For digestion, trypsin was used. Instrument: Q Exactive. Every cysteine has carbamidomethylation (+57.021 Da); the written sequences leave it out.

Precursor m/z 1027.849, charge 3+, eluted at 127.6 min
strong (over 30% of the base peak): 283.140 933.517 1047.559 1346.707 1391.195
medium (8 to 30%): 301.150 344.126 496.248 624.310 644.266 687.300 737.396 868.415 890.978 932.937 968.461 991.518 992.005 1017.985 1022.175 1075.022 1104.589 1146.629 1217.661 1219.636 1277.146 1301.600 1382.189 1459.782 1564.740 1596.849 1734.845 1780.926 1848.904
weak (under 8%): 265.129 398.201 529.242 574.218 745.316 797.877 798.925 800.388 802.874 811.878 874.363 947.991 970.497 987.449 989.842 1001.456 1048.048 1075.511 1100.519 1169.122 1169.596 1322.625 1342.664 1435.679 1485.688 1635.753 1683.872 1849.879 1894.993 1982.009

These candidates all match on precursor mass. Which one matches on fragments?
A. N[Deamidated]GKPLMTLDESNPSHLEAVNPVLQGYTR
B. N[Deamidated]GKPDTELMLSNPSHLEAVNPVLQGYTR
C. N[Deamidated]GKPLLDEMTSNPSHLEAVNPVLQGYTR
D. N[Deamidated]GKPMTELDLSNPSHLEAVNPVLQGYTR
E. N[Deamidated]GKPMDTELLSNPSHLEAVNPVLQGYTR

E
Ion types: b and y; matched: 31 for A, 33 for B, 31 for C, 36 for D and 42 for E.

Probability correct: 98%
Annotated peaks: 496.248 = y4, 624.310 = y5, 737.396 = y6, 933.517 = y8, 1047.559 = y9, 1146.629 = y10, 1217.661 = y11, 1346.707 = y12, 1459.782 = y13, 1596.849 = y14, 798.925 = y14 2+, 1683.872 = y15, 1780.926 = y16, 890.978 = y16 2+, 1894.993 = y17, 947.991 = y17 2+, 1982.009 = y18, 991.518 = y18 2+, 1048.048 = y19 2+, 1104.589 = y20 2+, 1169.122 = y21 2+, 1219.636 = y22 2+, 1277.146 = y23 2+, 1342.664 = y24 2+, 1391.195 = y25 2+, 970.497 = y26 3+, 301.150 = b3, 398.201 = b4, 529.242 = b5, 265.129 = b5 2+, 644.266 = b6, 745.316 = b7, 874.363 = b8, 987.449 = b9, 1100.519 = b10, 1301.600 = b12, 1485.688 = b14, 811.878 = b15 2+, 868.415 = b16 2+, 932.937 = b17 2+, 968.461 = b18 2+, 1017.985 = b19 2+, 1075.022 = b20 2+, 1382.189 = y25-H2O 2+, 283.140 = b3-H2O, 802.874 = b15-H2O 2+, 1022.175 = p-NH3 3+, 344.126 = int. PMD, 574.218 = int. PMDTE, 687.300 = int. PMDTEL